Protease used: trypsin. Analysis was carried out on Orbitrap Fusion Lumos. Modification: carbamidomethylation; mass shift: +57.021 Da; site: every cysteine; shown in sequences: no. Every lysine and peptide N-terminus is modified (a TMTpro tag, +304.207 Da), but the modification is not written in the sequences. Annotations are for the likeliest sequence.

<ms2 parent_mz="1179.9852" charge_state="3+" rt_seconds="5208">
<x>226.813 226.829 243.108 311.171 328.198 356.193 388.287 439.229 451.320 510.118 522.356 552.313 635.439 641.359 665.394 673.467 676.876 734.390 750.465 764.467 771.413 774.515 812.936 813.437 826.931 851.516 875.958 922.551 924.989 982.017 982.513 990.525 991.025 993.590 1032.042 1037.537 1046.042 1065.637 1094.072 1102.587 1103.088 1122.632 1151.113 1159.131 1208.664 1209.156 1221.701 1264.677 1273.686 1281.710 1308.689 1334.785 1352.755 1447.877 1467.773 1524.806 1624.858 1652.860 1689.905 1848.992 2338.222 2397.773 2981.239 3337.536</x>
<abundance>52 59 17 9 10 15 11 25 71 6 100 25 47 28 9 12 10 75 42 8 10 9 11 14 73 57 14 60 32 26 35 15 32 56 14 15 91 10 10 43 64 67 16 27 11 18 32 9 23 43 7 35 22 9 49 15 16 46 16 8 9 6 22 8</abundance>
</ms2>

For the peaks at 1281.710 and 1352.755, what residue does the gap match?
The spacing comes out at 71.045. That corresponds to alanine (A), residue mass 71.037.

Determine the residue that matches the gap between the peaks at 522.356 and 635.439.
The distance between the peaks is 113.083, which fits the residue mass of leucine or isoleucine (L/I), 113.084.

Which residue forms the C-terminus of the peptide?
K, lysine.

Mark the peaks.
y1 +K = 451.320 | y2 +A = 522.356 | y3 +I = 635.439 | y4 +D = 750.465 | y5 +T = 851.516 | y6 +A = 922.551 | y7 +A = 993.590 | y8 +E = 1122.632 | y9 +V = 1221.701 | y10 +L = 1334.785 | y11 +I = 1447.877 | b3 +RLV = 673.467 | b4 +T = 774.515 | b6 +YQ = 1065.637 | b8 +TD = 1281.710 | b8^2 = 641.359 | b9 +A = 1352.755 | b9^2 = 676.876 | b10 +N[Deamidated] = 1467.773 | b10^2 = 734.390 | b11 +G = 1524.806 | b12 +Q = 1652.860 | b12^2 = 826.931 | b14 +PV = 1848.992 | b14^2 = 924.989 | b15^2 +N = 982.017 | b16^2 +Q = 1046.042 | b17^2 +I = 1102.587 | b18^2 +L = 1159.131 | b19^2 +V = 1208.664 | b21^2 +EA = 1308.689 | b8-17 = 1264.677 | b16-17^2 = 1037.537 | b17-17^2 = 1094.072 | a12 = 1624.858 | internal NQ = 243.108 | internal PVN = 311.171 | internal NQI = 356.193 | internal QPVN = 439.229 | internal PVNQI = 552.313 | internal PVNQIL = 665.394 | b15^2 iso1 = 982.513 | b17^2 iso1 = 1103.088 | b19^2 iso1 = 1209.156

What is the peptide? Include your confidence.
RLVTYQTDAN[Deamidated]GQPVNQILVEAATDIAK (prob. 99%)

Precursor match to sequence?
Since the calculated m/z is 1179.9851, the error works out to +0.1 ppm.

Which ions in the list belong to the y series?
y1, y2, y3, y4, y5, y6, y7, y8, y9, y10 and y11.